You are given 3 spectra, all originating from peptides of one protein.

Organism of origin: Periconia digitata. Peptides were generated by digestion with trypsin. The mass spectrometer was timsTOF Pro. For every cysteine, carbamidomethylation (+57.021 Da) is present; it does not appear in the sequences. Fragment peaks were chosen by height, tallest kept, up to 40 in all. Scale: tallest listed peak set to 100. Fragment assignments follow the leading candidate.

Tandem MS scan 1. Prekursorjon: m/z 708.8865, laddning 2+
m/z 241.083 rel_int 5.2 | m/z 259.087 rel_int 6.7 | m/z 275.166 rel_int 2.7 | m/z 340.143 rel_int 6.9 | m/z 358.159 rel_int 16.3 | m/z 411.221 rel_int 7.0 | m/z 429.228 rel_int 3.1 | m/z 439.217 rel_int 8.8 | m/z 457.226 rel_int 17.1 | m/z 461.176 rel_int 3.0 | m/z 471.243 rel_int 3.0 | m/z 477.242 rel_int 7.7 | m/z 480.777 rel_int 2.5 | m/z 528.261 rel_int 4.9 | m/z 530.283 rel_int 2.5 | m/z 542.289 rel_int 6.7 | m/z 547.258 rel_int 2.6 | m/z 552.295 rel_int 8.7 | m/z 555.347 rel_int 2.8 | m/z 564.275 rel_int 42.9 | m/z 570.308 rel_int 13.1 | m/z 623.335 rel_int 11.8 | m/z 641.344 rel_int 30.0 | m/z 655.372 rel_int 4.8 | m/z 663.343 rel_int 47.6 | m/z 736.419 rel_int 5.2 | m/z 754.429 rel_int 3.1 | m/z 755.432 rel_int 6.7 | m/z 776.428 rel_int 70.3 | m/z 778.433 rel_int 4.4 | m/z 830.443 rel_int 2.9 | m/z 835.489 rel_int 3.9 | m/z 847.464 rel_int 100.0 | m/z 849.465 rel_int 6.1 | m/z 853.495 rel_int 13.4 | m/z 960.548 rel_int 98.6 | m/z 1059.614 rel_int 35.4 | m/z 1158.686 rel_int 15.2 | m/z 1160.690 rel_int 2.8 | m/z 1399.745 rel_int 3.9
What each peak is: b2-18 = 241.08, b2 = 259.09, y2 = 275.17, b3 = 358.16, a4 = 429.23, b4-18 = 439.22, b4 = 457.23, y4 = 477.24, y9^2+ = 480.78, b5-18 = 552.30, y5 = 564.28, b5 = 570.31, b6-18 = 623.34, b6 = 641.34, y6 = 663.34, b7-18 = 736.42, b7 = 754.43, y7 = 776.43, y8-17 = 830.44, b8-18 = 835.49, y8 = 847.46, b8 = 853.50, y9 = 960.55, y10 = 1059.61, y11 = 1158.69
Match: EEVVLALVSAMQK
Probability: 99%
Other candidates: none close

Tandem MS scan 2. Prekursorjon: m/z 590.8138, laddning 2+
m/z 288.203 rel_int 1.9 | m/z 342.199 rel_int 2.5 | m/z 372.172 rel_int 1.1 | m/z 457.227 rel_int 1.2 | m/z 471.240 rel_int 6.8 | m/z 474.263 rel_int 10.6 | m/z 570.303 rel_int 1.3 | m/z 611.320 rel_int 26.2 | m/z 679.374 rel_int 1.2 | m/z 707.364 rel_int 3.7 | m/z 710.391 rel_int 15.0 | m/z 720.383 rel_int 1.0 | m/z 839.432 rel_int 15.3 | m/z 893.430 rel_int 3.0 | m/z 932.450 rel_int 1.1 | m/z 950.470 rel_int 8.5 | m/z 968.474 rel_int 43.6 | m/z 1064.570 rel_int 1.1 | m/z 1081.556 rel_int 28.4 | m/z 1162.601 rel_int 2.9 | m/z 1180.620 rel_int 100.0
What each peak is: y2 = 288.20, b3 = 342.20, int(LEE) = 372.17, b4 = 471.24, y4 = 474.26, b5 = 570.30, y5 = 611.32, a6 = 679.37, b6 = 707.36, y6 = 710.39, y7 = 839.43, b8 = 893.43, y8-18 = 950.47, y8 = 968.47, y9 = 1081.56, p = 1180.62
Match: VLEEVHGELR
Probability: 99%
Other candidates: none close

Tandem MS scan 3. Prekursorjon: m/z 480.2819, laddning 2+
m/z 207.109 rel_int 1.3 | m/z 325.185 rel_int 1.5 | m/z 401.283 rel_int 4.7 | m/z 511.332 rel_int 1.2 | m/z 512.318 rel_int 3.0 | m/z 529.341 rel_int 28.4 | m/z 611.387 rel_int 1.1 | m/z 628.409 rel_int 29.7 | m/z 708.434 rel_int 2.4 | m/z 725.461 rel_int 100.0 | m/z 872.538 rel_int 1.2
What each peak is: a2 = 207.11, int(PVQ) = 325.19, y3 = 401.28, y4-18 = 511.33, y4-17 = 512.32, y4 = 529.34, y5-17 = 611.39, y5 = 628.41, y6-17 = 708.43, y6 = 725.46
Match: SFPVQLLR
Probability: 99%
Other candidates: none close

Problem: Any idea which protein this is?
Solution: Major facilitator superfamily (MFS) profile domain-containing protein (PDIGIT_LOCUS2717, A0A9W4XIF9).

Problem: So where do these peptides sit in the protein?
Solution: SFPVQLLR (304-311), VLEEVHGELR (500-509), EEVVLALVSAMQK (510-522).

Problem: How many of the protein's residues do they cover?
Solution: 31 of 555 amino acid residues (6%).